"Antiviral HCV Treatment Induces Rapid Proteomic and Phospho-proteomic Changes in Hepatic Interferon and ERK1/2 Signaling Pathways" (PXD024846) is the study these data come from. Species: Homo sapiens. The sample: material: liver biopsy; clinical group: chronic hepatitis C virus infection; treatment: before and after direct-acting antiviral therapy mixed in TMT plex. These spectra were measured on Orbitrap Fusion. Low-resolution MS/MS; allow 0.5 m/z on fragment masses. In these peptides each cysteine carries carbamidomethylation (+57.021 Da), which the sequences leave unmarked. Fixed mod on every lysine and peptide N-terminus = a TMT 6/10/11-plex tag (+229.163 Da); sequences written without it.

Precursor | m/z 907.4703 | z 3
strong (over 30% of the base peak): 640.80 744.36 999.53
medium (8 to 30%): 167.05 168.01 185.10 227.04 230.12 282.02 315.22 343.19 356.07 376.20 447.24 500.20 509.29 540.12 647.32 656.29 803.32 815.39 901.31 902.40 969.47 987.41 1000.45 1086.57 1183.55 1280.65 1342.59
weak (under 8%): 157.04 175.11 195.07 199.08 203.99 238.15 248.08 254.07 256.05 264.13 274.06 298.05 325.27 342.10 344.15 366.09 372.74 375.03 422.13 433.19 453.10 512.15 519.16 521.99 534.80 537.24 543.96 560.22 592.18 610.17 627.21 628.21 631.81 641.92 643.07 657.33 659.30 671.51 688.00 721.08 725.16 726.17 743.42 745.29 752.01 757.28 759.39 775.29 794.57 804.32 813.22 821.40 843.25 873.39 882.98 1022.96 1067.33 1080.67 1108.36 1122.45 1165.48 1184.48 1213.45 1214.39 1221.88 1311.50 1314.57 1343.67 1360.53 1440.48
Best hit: IPSFFPS(ph)PEEPPSPSAPSIAK
How sure: very likely, 85%
Other possibilities: IPS(ph)FFPSPEEPPSPSAPSIAK [long shot, 10%]
Positional isomers that this scan does not fully resolve.
PTMs: phosphorylation on S7
Chemical formula: C118[13C]8H193N24[15N]2O38P
Calculated monoisotopic mass: 2719.3916 Da
Precursor mass error: -0.9 ppm
Bond coverage: 12 of 20
From protein: A-kinase anchor protein 13 (AKAP13, Q12802)
Location: 2697-2717
Organism: Homo sapiens
Measured neutral mass: 2719.389 Da
Order taken from the database: P2-F5, P6-E9, P14-S15, S18-I19
Marked peaks under the best match:
315.22: a(1)
343.19: b(1)
376.20: y(1)
447.24: y(2)
500.20: y(8) 2+
509.29: b(3)-H2O
640.80: y(11) 2+
647.32: y(4)
656.29: b(4)-H2O
657.33: b(4)-H2O isotope
744.36: y(5)
745.29: y(5) isotope
803.32: b(5)-H2O
804.32: b(5)-H2O isotope
815.39: y(6)
821.40: b(5)
902.40: y(7) or y(15) 2+
987.41: b(7)-H3PO4
999.53: y(8)
1000.45: y(8) isotope
1086.57: y(9)
1183.55: y(10)
1184.48: y(10) isotope
1280.65: y(11)
1311.50: b(9)
1342.59: b(10)-H3PO4
1343.67: b(10)-H3PO4 isotope